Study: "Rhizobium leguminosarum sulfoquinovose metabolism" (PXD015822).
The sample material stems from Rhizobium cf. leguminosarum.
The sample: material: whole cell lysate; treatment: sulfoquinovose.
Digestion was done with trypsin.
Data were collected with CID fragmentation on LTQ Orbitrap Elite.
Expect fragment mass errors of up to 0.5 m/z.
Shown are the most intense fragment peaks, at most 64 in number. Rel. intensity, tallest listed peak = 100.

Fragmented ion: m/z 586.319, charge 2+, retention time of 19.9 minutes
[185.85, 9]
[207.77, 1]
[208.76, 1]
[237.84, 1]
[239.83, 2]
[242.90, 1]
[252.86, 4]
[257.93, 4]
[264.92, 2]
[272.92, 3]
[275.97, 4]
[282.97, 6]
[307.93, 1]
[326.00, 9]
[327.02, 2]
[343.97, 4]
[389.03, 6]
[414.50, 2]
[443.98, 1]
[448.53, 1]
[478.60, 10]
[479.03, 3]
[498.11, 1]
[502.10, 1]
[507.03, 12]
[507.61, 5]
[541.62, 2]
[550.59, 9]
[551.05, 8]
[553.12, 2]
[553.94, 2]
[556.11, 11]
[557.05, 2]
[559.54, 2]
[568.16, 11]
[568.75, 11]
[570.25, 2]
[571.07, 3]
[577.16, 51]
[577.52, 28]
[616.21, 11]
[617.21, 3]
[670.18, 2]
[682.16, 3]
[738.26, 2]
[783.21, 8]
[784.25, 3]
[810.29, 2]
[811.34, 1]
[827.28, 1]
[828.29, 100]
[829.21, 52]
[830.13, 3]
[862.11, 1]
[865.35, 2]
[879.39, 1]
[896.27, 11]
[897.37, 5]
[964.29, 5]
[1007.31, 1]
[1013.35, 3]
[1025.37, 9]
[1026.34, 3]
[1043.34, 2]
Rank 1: ASGKPDNIIEK (confidence 99%)
Modifications: none; Molecular formula: C50H86N14O18; Share of listed intensity explained: 70%; Backbone bonds with an ion: 9 of 10; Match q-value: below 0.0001; Precursor neutral mass: 1170.623 Da
Interpreted peaks: y2-H2O 257.93, y2 275.97, b4-H2O 326.00, b4 343.97, y3 389.03, y8^2 478.60, y9^2 507.03, y10^2 550.59, b6 556.11, b6+i 557.05, prec-H2O^2 577.16, y5 616.21, y5+i 617.21, b7 670.18, b8 783.21, b8+i 784.25, y7 828.29, y7+i 829.21, b9 896.27, b9+i 897.37, y9 1013.35, b10 1025.37, b10+i 1026.34